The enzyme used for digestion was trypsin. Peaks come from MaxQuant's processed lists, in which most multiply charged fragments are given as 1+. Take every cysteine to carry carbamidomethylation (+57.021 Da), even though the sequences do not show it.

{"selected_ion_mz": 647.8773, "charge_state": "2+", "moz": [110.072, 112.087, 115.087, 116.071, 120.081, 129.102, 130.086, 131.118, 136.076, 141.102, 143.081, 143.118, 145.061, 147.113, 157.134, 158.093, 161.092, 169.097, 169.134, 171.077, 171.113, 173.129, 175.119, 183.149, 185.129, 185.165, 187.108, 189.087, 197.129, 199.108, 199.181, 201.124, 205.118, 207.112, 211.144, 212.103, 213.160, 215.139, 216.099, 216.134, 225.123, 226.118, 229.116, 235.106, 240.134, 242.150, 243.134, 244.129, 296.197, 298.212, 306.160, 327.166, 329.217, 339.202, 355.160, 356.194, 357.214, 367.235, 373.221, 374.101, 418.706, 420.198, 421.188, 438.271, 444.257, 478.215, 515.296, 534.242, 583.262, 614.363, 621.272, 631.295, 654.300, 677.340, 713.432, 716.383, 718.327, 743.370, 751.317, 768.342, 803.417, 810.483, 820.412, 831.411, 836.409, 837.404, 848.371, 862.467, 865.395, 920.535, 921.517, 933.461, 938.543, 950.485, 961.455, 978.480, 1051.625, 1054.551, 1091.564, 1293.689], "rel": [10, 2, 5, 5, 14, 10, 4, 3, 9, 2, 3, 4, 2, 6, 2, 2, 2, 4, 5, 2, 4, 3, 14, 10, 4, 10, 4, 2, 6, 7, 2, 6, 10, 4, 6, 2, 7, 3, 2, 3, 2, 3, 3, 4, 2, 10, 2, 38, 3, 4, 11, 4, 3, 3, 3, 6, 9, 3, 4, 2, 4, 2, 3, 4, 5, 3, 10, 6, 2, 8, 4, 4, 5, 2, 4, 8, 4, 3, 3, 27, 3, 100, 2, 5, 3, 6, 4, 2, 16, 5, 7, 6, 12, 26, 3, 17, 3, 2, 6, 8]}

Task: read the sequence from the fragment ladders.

A precursor at m/z 647.8773 with charge 2+ means a neutral mass of 1293.740 Da.

Take water plus a proton (19.018) as the start and read the y series from the C-terminus:
y1 175.119: +156.101 = R
y3 373.221: +198.102 = possibly P + T
y4 444.257: +71.036 = A
y5 515.296: +71.039 = A
y6 614.363: +99.067 = V
y7 713.432: +99.069 = V
y8 810.483: +97.051 = P
y9 938.543: +128.060 = Q
y10 1051.625: +113.082 = L/I
Intact peptide (MH+) less the final y ion: 243.12 = possibly D + K, or R + S

Take a proton (1.007) as the start and read the b series from the N-terminus:
b2 145.061: +144.054 = possibly G + S
b3 244.129: +99.068 = V
b4 357.214: +113.085 = L/I

Together the steps give (144.054 Da)VLQPVVAA(198.102 Da)R, with each open stretch written as its mass. L stands for leucine or isoleucine, which have the same mass.

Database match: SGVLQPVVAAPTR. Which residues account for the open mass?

144.054 = SG (calculated 144.053)
198.102 = PT (calculated 198.100)
Calculated mass 1293.740 Da; observed 1293.740 Da.

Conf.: 99%
Fragment ions:
* 112.09 = R-NH3 immonium
* 145.06 = b2
* 158.09 = y1-NH3
* 175.12 = y1
* 216.13 = a3
* 226.12 = b3-H2O
* 240.13 = int. AAP
* 242.15 = int. VAA
* 244.13 = b3
* 296.20 = int. PVV
* 329.22 = a4
* 339.20 = b4-H2O
* 356.19 = y3-NH3
* 357.21 = b4
* 367.24 = int. PVVA
* 373.22 = y3
* 438.27 = int. VLQP
* 444.26 = y4
* 515.30 = y5
* 614.36 = y6
* 713.43 = y7
* 810.48 = y8
* 920.54 = y9-H2O
* 921.52 = y9-NH3
* 938.54 = y9
* 1051.63 = y10